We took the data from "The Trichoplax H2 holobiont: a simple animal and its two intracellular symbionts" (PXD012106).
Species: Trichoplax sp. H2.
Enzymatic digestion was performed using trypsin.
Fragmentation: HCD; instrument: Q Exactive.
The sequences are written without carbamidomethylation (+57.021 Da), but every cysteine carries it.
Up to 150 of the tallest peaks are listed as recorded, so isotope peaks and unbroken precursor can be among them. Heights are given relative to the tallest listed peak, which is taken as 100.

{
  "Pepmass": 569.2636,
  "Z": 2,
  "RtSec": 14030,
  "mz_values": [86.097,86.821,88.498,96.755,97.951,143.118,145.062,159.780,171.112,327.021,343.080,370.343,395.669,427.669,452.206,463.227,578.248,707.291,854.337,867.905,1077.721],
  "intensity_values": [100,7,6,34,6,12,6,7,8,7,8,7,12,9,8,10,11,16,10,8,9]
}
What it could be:
- LGIM[Oxidation]EDSSNR: 0.99
Mods: oxidation on M4
Elemental formula: C44H76N14O19S
Mass error: -0.5 ppm
Bond coverage: 5 of 9
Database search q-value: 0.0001
From protein: Heat shock protein 90 (TRIADDRAFT_34310, B3SE50)
Position in protein: 157-166
Order taken from the database: L1-G2, S7-R10
Interpreted peaks: 86.10 [imm(L/I)], 143.12 [a2+], 171.11 [b2+], 395.67 [y7-CH4SO++], 427.67 [y7++], 463.23 [y4+], 578.25 [y5+], 707.29 [y6+], 854.34 [y7+]